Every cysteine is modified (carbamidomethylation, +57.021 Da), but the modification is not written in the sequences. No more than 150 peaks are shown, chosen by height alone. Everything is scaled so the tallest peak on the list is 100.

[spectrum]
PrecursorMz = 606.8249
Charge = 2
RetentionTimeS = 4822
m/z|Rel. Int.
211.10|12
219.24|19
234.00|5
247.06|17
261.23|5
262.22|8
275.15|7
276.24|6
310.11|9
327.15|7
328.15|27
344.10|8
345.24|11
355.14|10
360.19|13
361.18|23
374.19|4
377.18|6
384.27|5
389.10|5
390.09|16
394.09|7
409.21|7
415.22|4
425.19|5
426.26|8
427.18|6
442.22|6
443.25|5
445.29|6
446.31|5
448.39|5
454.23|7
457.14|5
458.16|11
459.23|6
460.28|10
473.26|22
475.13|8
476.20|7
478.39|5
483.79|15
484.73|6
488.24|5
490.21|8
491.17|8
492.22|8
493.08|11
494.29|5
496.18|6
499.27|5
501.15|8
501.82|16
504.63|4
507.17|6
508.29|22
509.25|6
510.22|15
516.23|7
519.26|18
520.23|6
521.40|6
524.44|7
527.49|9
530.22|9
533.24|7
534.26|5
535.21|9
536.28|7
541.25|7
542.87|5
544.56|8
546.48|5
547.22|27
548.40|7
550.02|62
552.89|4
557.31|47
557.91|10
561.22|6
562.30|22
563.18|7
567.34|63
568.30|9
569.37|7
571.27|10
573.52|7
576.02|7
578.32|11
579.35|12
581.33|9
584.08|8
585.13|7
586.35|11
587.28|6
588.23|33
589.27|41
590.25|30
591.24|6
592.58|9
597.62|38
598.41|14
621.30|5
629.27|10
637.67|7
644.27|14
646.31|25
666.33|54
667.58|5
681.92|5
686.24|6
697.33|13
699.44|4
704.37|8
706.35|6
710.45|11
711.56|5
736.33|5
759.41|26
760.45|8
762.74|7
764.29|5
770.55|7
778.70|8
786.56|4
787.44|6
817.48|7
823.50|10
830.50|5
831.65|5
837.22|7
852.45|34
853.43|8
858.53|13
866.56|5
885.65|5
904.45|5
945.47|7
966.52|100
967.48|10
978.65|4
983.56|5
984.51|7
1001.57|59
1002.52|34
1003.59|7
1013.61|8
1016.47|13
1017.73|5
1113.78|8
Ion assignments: 310.11 -> y2 | 409.21 -> y3 | 510.22 -> y4 | 567.34 -> y5 | 666.33 -> y6 | 852.45 -> y7 | 966.52 -> y8 | 483.79 -> y8^2+ | 557.31 -> y9^2+ | 247.06 -> b2 | 361.18 -> b3 | 547.22 -> b4 | 646.31 -> b5 | 344.10 -> b3-NH3 | 530.22 -> b4-NH3 | 629.27 -> b5-NH3 | 787.44 -> b7-NH3 | 519.26 -> a4 | 597.62 -> p-H2O^2+ | 548.40 -> b4 13C | 568.30 -> y5 13C | 853.43 -> y7 13C | 967.48 -> y8 13C
Proposed sequence: VFNWVGTVYK (99%)
Calculated mass: 1211.6339 Da | Error: +1.1 ppm | Intensity explained: 31% | Bond coverage: 8 of 9 | Protein's organism: Myxococcus xanthus | Neutral mass: 1211.635 Da | Stretches of unproven order: Y9-K10

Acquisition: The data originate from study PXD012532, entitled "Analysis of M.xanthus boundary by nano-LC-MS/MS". Sample from Myxococcus xanthus DK 1622. Digested with trypsin. The instrument in this experiment was LTQ Orbitrap Velos; ions were fragmented by CID. The fragment scans are low resolution (about ±0.5 m/z).